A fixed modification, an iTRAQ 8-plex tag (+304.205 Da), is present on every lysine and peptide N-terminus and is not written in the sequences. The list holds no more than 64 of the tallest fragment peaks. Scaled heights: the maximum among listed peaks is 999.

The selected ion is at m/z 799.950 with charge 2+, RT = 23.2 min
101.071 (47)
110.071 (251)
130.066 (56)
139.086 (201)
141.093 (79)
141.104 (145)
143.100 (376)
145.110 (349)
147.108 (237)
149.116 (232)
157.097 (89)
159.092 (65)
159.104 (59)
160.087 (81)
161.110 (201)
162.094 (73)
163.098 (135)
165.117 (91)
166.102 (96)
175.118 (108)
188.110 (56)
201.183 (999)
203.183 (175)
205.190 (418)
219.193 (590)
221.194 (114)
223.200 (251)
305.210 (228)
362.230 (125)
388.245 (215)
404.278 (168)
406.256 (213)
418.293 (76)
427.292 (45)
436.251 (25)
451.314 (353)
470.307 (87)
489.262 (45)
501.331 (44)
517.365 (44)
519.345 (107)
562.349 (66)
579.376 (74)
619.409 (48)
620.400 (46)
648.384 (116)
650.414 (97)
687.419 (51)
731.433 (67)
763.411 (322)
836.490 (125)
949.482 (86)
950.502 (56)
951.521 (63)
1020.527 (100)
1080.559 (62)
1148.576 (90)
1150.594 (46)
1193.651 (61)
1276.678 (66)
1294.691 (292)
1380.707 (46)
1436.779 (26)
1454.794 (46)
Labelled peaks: 101.071 Imm-Q, 159.092 Imm-W, 305.210 tag ion, 406.256 b1+, 451.314 y1+, 501.331 b2-H2O+, 519.345 b2+, 562.349 y2-NH3+, 579.376 y2+, 620.400 a3+, 648.384 b3+, 650.414 y3+, 763.411 b4+, 836.490 y4+, 949.482 b5+, 951.521 y5+, 1020.527 b6+, 1080.559 y6+, 1148.576 b7+, 1193.651 y7+
Peptide: TIEDWAQK [0.99]
Modifications: only the fixed ones
Formula: C58[13C]14H115N17[15N]2O21
Measured neutral mass: 1597.885 Da
Order taken from the database: none

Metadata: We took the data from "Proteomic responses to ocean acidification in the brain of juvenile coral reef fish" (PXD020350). This sample is of Acanthochromis polyacanthus origin. Sample details: material: whole brain; time: juvenile, 5 weeks old; extract: protein, tryptic peptides, SCX fractionated; mixed channels: control and elevated CO2 (short-term, long-term, inter-generational) for sensitive and tolerant parental phenotypes. The protease used was trypsin. What were the spectra measured on? Q Exactive HF.